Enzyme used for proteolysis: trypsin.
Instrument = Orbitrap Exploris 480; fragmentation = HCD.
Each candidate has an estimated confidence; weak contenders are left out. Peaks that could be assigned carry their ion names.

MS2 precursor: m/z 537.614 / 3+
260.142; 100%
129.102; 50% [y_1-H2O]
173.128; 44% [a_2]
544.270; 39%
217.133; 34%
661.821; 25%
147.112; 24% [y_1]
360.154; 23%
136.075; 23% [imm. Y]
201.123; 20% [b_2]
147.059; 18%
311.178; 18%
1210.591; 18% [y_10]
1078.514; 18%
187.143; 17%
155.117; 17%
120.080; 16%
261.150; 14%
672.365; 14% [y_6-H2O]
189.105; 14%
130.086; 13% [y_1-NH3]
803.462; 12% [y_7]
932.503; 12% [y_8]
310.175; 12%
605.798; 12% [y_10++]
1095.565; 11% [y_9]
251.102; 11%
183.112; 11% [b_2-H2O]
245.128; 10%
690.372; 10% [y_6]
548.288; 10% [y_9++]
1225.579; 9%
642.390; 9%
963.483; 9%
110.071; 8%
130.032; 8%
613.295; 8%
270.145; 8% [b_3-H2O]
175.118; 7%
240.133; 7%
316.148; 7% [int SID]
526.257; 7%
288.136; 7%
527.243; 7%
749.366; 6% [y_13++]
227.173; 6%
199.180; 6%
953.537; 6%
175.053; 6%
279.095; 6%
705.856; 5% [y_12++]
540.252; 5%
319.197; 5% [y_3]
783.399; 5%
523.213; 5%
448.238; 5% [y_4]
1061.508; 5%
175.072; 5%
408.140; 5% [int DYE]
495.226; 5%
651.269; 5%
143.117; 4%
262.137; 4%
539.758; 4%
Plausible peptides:
#1 LSSIDYELNKETAK - high, 99%
PTMs: none
Elemental formula: C70H115N17O26
Theoretical neutral mass: 1609.8199 Da
Backbone bonds with an ion: 10 of 13
Neutral mass: 1609.820 Da
Residues whose order the peaks leave open: S3-I4, N9-K10, T12-A13